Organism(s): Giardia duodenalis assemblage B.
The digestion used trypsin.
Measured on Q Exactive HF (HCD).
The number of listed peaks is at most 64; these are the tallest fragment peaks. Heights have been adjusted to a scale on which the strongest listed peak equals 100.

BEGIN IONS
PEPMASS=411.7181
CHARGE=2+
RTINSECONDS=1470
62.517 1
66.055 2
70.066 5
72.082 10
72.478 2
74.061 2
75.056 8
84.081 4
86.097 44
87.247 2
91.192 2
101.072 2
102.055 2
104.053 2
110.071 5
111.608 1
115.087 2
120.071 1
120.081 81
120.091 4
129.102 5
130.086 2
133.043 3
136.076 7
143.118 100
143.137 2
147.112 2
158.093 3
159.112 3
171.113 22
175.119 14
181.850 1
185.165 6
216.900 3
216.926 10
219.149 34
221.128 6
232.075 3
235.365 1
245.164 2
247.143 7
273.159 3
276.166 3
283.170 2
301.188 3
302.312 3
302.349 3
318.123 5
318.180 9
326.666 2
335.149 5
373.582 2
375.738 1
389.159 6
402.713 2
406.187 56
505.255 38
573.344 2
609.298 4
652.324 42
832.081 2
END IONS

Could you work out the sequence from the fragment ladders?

Taking the precursor at m/z 411.7181 with its charge of 2+, we get a neutral mass of 821.422 Da.

The y series is read from the C-terminus and starts from water plus a proton (19.018):
y1 175.119: +156.101 = R
y2 335.149: +160.030 = C(+57.02)
y3 406.187: +71.038 = A
y4 505.255: +99.068 = V
y5 652.324: +147.069 = F
Whole peptide (MH+) minus the last y ion: 170.10 = tentatively A + V, or G + L/I, order unknown

b ladder, read from the N-terminal end, beginning with a proton (1.007):
b2 171.113: +170.106 = tentatively A + V, or G + L/I, order unknown
b3 318.180: +147.067 = F

The steps fix (170.106 Da)FVAC(cam)R, where a mass stands for residues that they leave open.

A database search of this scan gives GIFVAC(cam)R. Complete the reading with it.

- GI: calculated 170.106, observed 170.106
Calculated mass 821.422 Da; observed 821.422 Da.

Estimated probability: 0.99
Peaks accounted for: 72.08: immonium V; 86.10: immonium L/I; 120.08: immonium F; 133.04: immonium C(cam); 143.12: a2; 158.09: y1-17; 171.11: b2; 175.12: y1; 219.15: FV-28 internal; 232.08: AC(cam) internal; 247.14: FV internal; 318.12: y2-17; 318.18: b3; 326.67: y5^2; 335.15: y2; 389.16: y3-17; 402.71: p-18^2; 406.19: y3; 505.26: y4; 652.32: y5